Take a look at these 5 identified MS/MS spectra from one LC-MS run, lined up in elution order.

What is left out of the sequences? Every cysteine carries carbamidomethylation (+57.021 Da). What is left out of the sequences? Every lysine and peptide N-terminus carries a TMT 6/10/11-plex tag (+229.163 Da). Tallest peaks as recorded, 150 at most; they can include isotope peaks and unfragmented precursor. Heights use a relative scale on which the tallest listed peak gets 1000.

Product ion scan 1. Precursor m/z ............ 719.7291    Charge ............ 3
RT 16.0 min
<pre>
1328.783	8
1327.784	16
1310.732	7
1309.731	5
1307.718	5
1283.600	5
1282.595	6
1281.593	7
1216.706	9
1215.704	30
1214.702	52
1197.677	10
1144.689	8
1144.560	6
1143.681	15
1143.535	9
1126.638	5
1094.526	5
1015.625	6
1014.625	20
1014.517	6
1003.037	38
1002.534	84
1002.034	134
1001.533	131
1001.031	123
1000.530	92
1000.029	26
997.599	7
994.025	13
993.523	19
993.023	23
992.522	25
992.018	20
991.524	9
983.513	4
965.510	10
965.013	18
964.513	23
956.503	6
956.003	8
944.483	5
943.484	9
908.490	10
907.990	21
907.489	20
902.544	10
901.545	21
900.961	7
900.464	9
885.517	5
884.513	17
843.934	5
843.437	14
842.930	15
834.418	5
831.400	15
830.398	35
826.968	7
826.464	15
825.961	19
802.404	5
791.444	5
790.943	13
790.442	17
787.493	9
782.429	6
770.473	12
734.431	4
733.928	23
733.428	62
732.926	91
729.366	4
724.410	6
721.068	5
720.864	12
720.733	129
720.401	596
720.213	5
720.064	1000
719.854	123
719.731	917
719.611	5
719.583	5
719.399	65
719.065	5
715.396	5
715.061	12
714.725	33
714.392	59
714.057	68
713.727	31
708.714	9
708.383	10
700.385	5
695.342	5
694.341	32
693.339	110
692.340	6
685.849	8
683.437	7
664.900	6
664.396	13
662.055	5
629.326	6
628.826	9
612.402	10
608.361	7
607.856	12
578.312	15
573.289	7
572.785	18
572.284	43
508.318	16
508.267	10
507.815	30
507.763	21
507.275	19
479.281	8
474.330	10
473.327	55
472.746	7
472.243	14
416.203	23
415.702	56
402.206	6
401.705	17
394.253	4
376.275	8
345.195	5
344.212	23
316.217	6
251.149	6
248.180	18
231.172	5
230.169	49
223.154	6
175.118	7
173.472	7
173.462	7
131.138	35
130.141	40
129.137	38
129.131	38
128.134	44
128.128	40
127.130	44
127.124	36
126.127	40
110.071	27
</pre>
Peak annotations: parent(3+) isotope (720.064), parent(3+) (719.731), parent(3+) 2nd isotope (720.401), parent(3+) 3rd isotope (720.733), b_4 (693.339), y_11(2+) (732.926), parent-NH3(3+) (714.057), y_11(2+) isotope (733.428), parent-NH3(3+) isotope (714.392), b_5(2+) (415.702), y_2 (473.327), y_9 (1214.702), whole tag (230.169), reporter ion (127.130), reporter ion (128.134), b_8(2+) (572.284), reporter ion (126.127), reporter ion (130.141), reporter ion (128.128), reporter ion (129.131), reporter ion (129.137), reporter ion (127.124), reporter ion (131.138), b_5 (830.398), parent-NH3(3+) 2nd isotope (714.725), b_4 isotope (694.341), parent-H2O(3+) (713.727), y_7(2+) (507.815), y_9 isotope (1215.704), imm. H (110.071), y_11(2+) 2nd isotope (733.928), b_5(2+) isotope (416.203), b_1 (344.212), y_6 (901.545), y_14(2+) isotope (907.990), b_7(2+) (507.763), y_14(2+) (907.489), y_7 (1014.625), y_13(2+) (825.961), b_2 (507.275), b_8(2+) isotope (572.785), y_6-NH3 (884.513), y_12(2+) (790.442), y_7(2+) isotope (508.318), y_10 (1327.784), b_13(2+) (842.930), y_13(2+) isotope (826.464), b_3 (578.312), b_5 isotope (831.400), b_6(2+) (472.243), b_13(2+) isotope (843.437), y_12(2+) isotope (790.943), y_10(2+) (664.396), y_9(2+) (607.856), parent-NH3(3+) 3rd isotope (715.061), y_5-NH3 (770.473), y_9-NH3 (1197.677), y_2 isotope (474.330), y_14(2+) 2nd isotope (908.490), b_7(2+) isotope (508.267), y_6 isotope (902.544), y_3-NH3 (612.402), y_9 2nd isotope (1216.706), y_5 (787.493), b_9(2+) (628.826), b_6 (943.484), y_1 (376.275), y_10 isotope (1328.783), b_10(2+) (685.849), a_2 (479.281), y_4-NH3 (683.437), b_8(2+) 2nd isotope (573.289), y_9(2+) isotope (608.361), y_7-NH3 (997.599), b_6(2+) isotope (472.746), y_13(2+) 2nd isotope (826.968), y_11-NH3(2+) (724.410), y_7 isotope (1015.625), int(HI) (251.149), b_9(2+) isotope (629.326), int(HI-CO) (223.154), y_10(2+) isotope (664.900), b_7 (1014.517), a_1 (316.217), b_13(2+) 2nd isotope (843.934), y_8-NH3 (1126.638), b_13-NH3(2+) (834.418), b_4 2nd isotope (695.342), b_6 isotope (944.483), whole tag isotope (231.172), y_12(2+) 2nd isotope (791.444), y_6-NH3 isotope (885.517), a_5 (802.404), y_5(2+) (394.253), b_11(2+) (729.366), y_11(2+) 3rd isotope (734.431)
Sequences that fit: {"NYADHIAELNSARPK": "99%"}
Modified residues: only the fixed ones
Chemical formula: C89[13C]8H155N25[15N]2O28
Calculated mass: 2156.1744 Da
Bonds covered: 13 of 14
Observed mass: 2156.165 Da
Order taken from the database: A12-R13

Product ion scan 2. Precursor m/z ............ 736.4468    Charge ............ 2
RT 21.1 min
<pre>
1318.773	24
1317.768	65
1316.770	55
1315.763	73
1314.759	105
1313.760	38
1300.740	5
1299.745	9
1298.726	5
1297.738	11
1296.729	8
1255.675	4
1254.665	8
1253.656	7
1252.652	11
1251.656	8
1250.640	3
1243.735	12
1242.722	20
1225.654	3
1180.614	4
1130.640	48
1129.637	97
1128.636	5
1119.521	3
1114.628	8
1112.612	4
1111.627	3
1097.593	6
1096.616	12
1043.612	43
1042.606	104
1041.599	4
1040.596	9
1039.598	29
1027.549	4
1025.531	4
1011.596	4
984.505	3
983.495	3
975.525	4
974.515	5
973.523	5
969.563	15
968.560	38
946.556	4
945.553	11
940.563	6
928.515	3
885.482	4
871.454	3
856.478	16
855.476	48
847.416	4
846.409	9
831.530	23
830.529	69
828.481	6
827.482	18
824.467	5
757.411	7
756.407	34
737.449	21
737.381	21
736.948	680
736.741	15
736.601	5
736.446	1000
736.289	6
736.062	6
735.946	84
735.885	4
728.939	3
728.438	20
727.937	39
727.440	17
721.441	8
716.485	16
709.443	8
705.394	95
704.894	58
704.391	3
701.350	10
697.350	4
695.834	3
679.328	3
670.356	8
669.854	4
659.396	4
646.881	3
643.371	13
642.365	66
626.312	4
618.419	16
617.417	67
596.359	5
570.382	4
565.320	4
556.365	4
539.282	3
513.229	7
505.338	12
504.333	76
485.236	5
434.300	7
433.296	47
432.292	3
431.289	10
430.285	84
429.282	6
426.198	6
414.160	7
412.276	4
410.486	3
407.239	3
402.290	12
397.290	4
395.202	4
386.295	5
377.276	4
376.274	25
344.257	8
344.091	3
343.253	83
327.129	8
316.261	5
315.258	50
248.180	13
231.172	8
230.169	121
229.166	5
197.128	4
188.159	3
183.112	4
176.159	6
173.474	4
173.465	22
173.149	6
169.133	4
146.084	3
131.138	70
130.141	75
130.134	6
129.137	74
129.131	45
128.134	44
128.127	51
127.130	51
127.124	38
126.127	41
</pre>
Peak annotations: parent(2+) (736.446), parent(2+) isotope (736.948), whole tag (230.169), y_8 (1042.606), y_9 (1129.637), b_2 (430.285), b_1 (343.253), y_3 (504.333), reporter ion (130.141), reporter ion (129.137), reporter ion (131.138), y_6 (830.529), y_4 (617.417), b_4 (642.365), reporter ion (127.130), reporter ion (128.127), a_1 (315.258), b_6 (855.476), y_9 isotope (1130.640), y_2 (433.296), reporter ion (129.131), reporter ion (128.134), y_8 isotope (1043.612), reporter ion (126.127), parent-NH3(2+) (727.937), b_7 (968.560), reporter ion (127.124), b_5 (756.407), b_8 (1039.598), y_1 (376.274), y_6 isotope (831.530), parent(2+) 2nd isotope (737.449), parent-NH3(2+) isotope (728.438), a_6 (827.482), parent-H2O(2+) (727.440), y_5 (716.485), y_4 isotope (618.419), b_6 isotope (856.478), b_7 isotope (969.563), b_4 isotope (643.371), y_3 isotope (505.338), b_9 (1096.616), a_2 (402.290), y_7 (945.553), b_2 isotope (431.289), b_8 isotope (1040.596), b_1 isotope (344.257), whole tag isotope (231.172), int(PDN) (327.129), y_2 isotope (434.300), b_5 isotope (757.411), int(SPDN) (414.160), reporter ion (130.134), a_6 isotope (828.481), int(PDNV) (426.198), a_7 (940.563), a_1 isotope (316.261), a_8 (1011.596), y_1 isotope (377.276), y_7 isotope (946.556), y_9-NH3 (1112.612), y_9(2+) (565.320), b_8 2nd isotope (1041.599), b_2-H2O (412.276), b_2 2nd isotope (432.292), int(PDNVI) (539.282), parent-NH3(2+) 2nd isotope (728.939), y_9-H2O (1111.627)
Sequences that fit: {"ISPDNVIAGK": "99%"}
Modified residues: only the fixed ones
Chemical formula: C60[13C]8H116N14[15N]2O19
Calculated mass: 1470.8812 Da
Bonds covered: 9 of 9
Observed mass: 1470.879 Da
Order taken from the database: none
Apparently also in the isolation window: M(+15.99)LCDLGYK, charge 2, m/z 737.39; its peaks: y_3 (596.359), y_4 (709.443), y_5 (824.467), y_6 (984.505)

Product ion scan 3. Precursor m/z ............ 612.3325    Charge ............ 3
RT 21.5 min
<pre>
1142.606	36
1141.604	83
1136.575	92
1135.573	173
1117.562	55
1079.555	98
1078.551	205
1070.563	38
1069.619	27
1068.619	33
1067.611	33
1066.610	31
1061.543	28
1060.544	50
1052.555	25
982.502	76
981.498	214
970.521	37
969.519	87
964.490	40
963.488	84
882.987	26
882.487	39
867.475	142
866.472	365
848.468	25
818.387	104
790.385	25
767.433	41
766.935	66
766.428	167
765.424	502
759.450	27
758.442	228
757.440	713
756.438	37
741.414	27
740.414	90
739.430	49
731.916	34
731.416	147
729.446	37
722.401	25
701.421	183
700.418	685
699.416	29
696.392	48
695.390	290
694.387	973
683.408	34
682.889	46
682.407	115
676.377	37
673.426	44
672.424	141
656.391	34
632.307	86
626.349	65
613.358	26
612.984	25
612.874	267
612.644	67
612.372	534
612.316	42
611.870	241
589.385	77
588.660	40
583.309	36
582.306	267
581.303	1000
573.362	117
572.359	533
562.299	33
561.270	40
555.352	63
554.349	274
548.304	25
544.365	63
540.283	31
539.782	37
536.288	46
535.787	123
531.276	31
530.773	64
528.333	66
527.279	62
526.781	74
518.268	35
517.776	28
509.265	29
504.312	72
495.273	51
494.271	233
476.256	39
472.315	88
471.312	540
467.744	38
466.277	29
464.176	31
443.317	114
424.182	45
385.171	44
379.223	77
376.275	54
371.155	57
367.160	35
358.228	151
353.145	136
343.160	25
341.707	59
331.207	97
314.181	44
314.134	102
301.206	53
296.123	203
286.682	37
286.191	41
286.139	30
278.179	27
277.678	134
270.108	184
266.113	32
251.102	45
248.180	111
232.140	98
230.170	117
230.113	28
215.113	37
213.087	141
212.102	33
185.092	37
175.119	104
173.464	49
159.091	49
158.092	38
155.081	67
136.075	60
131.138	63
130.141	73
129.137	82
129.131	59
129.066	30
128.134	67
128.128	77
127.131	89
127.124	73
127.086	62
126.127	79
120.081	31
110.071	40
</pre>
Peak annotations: y_5 (581.303), y_6 (694.387), b_6 (757.440), b_5 (700.418), b_3 (471.312), b_4 (572.359), y_7 (765.424), y_8 (866.472), y_6 isotope (695.390), b_4-H2O (554.349), y_5 isotope (582.306), y_4 (494.271), b_6 isotope (758.442), y_9 (981.498), y_10 (1078.551), int(PDT-H2O) (296.123), int(GPD) (270.108), b_5 isotope (701.421), y_11 (1135.573), y_7 isotope (766.428), b_2 (358.228), y_8 isotope (867.475), int(PD) (213.087), a_5 (672.424), whole tag (230.170), b_4 isotope (573.362), b_5-H2O (682.407), a_3 (443.317), y_1 (175.119), int(PDT) (314.134), y_10 isotope (1079.555), y_2 (232.140), y_3 (331.207), y_11 isotope (1136.575), b_6-NH3 (740.414), reporter ion (127.131), b_3 isotope (472.315), b_8 (969.519), y_9-H2O (963.488), b_10 (1141.604), reporter ion (129.137), reporter ion (126.127), reporter ion (128.128), y_9 isotope (982.502), reporter ion (127.124), reporter ion (130.141), reporter ion (128.134), int(GP) (155.081), y_10-H2O(2+) (530.773), a_4 (544.365), b_4-H2O isotope (555.352), reporter ion (131.138), int(GP-CO) (127.086), imm. Y (136.075), reporter ion (129.131), int(GPDT) (371.155), y_11-H2O (1117.562), b_1 (301.206), y_4 isotope (495.273), y_10-H2O (1060.544), b_6-H2O (739.430), y_6 2nd isotope (696.392), int(SY) (251.102), y_3-NH3 (314.181), int(PDTA) (385.171), a_5 isotope (673.426), y_7 2nd isotope (767.433), y_9-H2O isotope (964.490), y_1-NH3 (158.092), b_9 (1070.563), y_2-NH3 (215.113), int(PD-CO) (185.092), y_6-H2O (676.377), b_8 isotope (970.521), y_10(2+) (539.782), a_6 (729.446), b_10 isotope (1142.606), y_5 2nd isotope (583.309), b_5-H2O isotope (683.408), int(TQ-H2O) (212.102), y_10(2+) isotope (540.283), y_10-H2O(2+) isotope (531.276), int(TQ) (230.113), y_10-H2O isotope (1061.543), b_6-NH3 isotope (741.414), b_6 2nd isotope (759.450), b_9-H2O (1052.555), y_8-H2O (848.468)
Sequences that fit: {"AGLTQGPDTAISYVGR": "99%"}
Modified residues: only the fixed ones
Chemical formula: C77[13C]4H132N21[15N]O26
Calculated mass: 1833.9788 Da
Bonds covered: 15 of 15
Observed mass: 1833.976 Da
Order taken from the database: none

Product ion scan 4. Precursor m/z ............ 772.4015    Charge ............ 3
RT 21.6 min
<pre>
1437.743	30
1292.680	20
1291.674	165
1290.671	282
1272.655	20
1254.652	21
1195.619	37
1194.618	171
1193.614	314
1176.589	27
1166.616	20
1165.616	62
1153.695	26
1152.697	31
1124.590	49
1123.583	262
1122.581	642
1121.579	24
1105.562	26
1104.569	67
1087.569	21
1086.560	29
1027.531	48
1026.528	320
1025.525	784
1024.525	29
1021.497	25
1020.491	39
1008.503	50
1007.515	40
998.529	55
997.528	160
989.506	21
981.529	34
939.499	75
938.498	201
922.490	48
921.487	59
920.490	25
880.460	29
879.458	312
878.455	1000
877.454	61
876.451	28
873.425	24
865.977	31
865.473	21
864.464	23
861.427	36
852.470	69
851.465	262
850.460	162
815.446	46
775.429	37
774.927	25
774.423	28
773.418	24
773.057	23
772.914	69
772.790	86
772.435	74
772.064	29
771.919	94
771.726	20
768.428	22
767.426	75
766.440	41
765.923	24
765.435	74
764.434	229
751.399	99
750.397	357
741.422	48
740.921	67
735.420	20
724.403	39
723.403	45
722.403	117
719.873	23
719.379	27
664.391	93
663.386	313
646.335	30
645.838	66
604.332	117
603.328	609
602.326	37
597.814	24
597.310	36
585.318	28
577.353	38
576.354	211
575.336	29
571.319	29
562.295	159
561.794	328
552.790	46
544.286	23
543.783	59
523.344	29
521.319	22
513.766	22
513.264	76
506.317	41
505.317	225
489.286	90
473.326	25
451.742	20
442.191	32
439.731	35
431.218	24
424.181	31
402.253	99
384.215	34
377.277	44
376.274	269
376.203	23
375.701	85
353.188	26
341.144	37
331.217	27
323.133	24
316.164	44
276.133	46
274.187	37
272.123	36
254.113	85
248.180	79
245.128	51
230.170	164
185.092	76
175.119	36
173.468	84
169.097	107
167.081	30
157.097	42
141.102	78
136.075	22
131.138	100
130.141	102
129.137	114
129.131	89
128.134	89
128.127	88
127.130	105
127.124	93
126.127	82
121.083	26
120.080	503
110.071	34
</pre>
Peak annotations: b_6 (878.455), b_7 (1025.525), b_8 (1122.581), b_4 (603.328), imm. F (120.080), b_5 (750.397), y_9(2+) (561.794), b_7 isotope (1026.528), b_9 (1193.614), y_4 (663.386), b_6 isotope (879.458), b_10 (1290.671), y_1 (376.274), b_8 isotope (1123.583), y_6 (851.465), y_5 (764.434), y_2 (505.317), y_3 (576.354), y_7 (938.498), b_9 isotope (1194.618), b_10 isotope (1291.674), whole tag (230.170), a_6 (850.460), a_7 (997.528), y_9(2+) isotope (562.295), a_5 (722.403), b_4 isotope (604.332), reporter ion (129.137), int(PA) (169.097), reporter ion (127.130), reporter ion (130.141), reporter ion (131.138), b_5 isotope (751.399), b_2 (402.253), y_4 isotope (664.391), reporter ion (127.124), b_3 (489.286), reporter ion (128.134), reporter ion (129.131), reporter ion (128.127), int(PSS-H2O) (254.113), reporter ion (126.127), int(PA-CO) (141.102), y_8(2+) (513.264), int(PS) (185.092), y_7 isotope (939.499), y_5 isotope (765.435), y_6 isotope (852.470), b_8-H2O (1104.569), y_11(2+) (645.838), a_9 (1165.616), a_7 isotope (998.529), int(FP) (245.128), b_7-NH3 (1008.503), b_8 2nd isotope (1124.590), b_7 2nd isotope (1027.531), y_9-H2O(2+) (552.790), int(FQ) (276.133), a_5 isotope (723.403), int(FPA) (316.164), y_1 isotope (377.277), int(PS-CO) (157.097), y_2 isotope (506.317), y_5 2nd isotope (766.440), b_7-H2O (1007.515), a_5 2nd isotope (724.403), y_3 isotope (577.353), b_9 2nd isotope (1195.619), int(PSS) (272.123), y_10(2+) (597.310), b_6-NH3 (861.427), y_11(2+) isotope (646.335), y_12 (1437.743), int(PS-H2O) (167.081), b_6 2nd isotope (880.460), a_4 (575.336), b_4-H2O (585.318), b_1 (331.217), y_12(2+) (719.379), b_9-NH3 (1176.589), imm. F isotope (121.083), y_7-H2O (920.490), y_10(2+) isotope (597.814), y_8(2+) isotope (513.766), b_10-H2O (1272.655), b_10 2nd isotope (1292.680), a_9 isotope (1166.616)
Sequences that fit: {"TASNFQFPAPSSSTSAEK": "99%"}
Modified residues: only the fixed ones
Chemical formula: C96[13C]8H161N23[15N]2O34
Calculated mass: 2314.1847 Da
Bonds covered: 17 of 17
Observed mass: 2314.183 Da
Order taken from the database: none
Apparently also in the isolation window: AYVTAEGPAAPAPVNNALK, charge 3, m/z 771.44; its peaks: b_5 (735.420), b_6 (864.464), b_7 (921.487), y_9 (1152.697)

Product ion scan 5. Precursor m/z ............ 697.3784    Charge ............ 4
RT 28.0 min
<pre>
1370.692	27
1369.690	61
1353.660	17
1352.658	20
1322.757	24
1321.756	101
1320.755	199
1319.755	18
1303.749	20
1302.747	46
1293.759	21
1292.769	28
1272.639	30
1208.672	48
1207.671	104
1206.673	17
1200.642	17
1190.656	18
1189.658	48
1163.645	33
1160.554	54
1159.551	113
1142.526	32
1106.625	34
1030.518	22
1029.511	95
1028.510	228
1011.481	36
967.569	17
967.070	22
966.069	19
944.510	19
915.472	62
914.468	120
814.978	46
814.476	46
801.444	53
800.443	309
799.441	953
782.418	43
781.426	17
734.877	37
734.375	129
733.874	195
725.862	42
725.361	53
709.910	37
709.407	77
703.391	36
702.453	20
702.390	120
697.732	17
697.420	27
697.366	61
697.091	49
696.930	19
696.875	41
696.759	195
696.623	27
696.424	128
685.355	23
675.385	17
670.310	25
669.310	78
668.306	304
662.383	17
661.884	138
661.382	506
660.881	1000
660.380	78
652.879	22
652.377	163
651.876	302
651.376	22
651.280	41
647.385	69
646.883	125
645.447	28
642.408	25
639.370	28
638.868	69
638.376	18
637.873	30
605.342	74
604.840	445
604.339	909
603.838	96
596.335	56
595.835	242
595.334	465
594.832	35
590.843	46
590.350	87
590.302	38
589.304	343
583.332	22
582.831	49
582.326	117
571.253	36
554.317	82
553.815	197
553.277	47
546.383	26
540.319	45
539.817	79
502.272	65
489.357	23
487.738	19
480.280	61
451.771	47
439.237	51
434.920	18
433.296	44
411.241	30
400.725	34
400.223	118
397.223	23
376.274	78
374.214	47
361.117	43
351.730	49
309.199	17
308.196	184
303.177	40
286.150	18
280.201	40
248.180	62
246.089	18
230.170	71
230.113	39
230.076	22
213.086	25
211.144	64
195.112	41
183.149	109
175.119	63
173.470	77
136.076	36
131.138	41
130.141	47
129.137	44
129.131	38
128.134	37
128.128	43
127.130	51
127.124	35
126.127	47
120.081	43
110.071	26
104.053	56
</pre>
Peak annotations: b_8(2+) (660.881), y_7 (799.441), b_7(2+) (604.339), b_8(2+) isotope (661.382), b_7-H2O(2+) (595.334), b_7(2+) isotope (604.840), y_5 (589.304), y_7 isotope (800.443), int(PPLMND) (668.306), b_8-H2O(2+) (651.876), b_7-H2O(2+) isotope (595.835), y_9 (1028.510), b_8 (1320.755), b_6(2+) (553.815), y_13(2+) (733.874), int(IPP) (308.196), b_8-H2O(2+) isotope (652.377), b_8(2+) 2nd isotope (661.884), y_13(2+) isotope (734.375), y_6 (702.390), y_8 (914.468), y_7(2+) (400.223), y_10 (1159.551), int(IP-CO) (183.149), b_7 (1207.671), b_8 isotope (1321.756), y_9 isotope (1029.511), b_6(2+) isotope (554.317), int(PPLMND) isotope (669.310), b_9(2+) (709.407), b_7(2+) 2nd isotope (605.342), whole tag (230.170), y_4 (502.272), int(IP) (211.144), y_1 (175.119), y_8 isotope (915.472), y_12 (1369.690), b_5(2+) (480.280), b_7-H2O(2+) 2nd isotope (596.335), imm. M (104.053), y_10 isotope (1160.554), y_7 2nd isotope (801.444), y_13-NH3(2+) (725.361), reporter ion (127.130), int(PPLM) (439.237), b_2(2+) (351.730), b_7-H2O (1189.658), b_7 isotope (1208.672), reporter ion (130.141), b_4(2+) (451.771), y_3 (374.214), int(PPLMN) (553.277), reporter ion (126.127), b_11(2+) isotope (814.978), b_11(2+) (814.476), b_8-H2O (1302.747), reporter ion (129.137), y_7-NH3 (782.418), imm. F (120.081), reporter ion (128.128), int(MND) (361.117), y_13-NH3(2+) isotope (725.862), reporter ion (131.138), int(PP) (195.112), y_2 (303.177), y_5 isotope (590.302), reporter ion (129.131), b_9(2+) isotope (709.910), y_13(2+) 2nd isotope (734.877), reporter ion (128.134), int(PLMND) (571.253), y_6 isotope (703.391), y_9-NH3 (1011.481), reporter ion (127.124), b_6 (1106.625), y_7(2+) isotope (400.725), y_10-NH3 (1142.526), y_11 (1272.639), y_12 isotope (1370.692), int(PPLMND) 2nd isotope (670.310), int(DP) (213.086), b_8 2nd isotope (1322.757), b_8-H2O(2+) 2nd isotope (652.879), y_9 2nd isotope (1030.518), int(ND) (230.076), b_8-H2O isotope (1303.749), b_2 (702.453), y_12-NH3 (1352.658), b_7-H2O isotope (1190.656), int(MN) (246.089), y_2-NH3 (286.150), int(IPP) isotope (309.199), y_7-H2O (781.426), y_12-NH3 isotope (1353.660), b_8(2+) 3rd isotope (662.383)
Sequences that fit: {"KDAEGFTIPPLMNDPISQAQR": "99%"}
Modified residues: only the fixed ones
Chemical formula: C117[13C]8H202N30[15N]2O37S
Calculated mass: 2785.4838 Da
Bonds covered: 18 of 20
Observed mass: 2785.484 Da
Order taken from the database: K1-D2, A3-E4

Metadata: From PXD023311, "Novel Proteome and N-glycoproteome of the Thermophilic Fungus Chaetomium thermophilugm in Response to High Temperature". The sample was taken from Thermochaetoides thermophila. Sample conditions: strain: CGMCC 3.17990; material: mycelium; medium: CCM medium; time: 3 days growth; temperature: 30, 50 and 55 °C mixed in one TMT set; fraction: 9. The proteins had been digested by trypsin. Measured on Q Exactive Plus (HCD).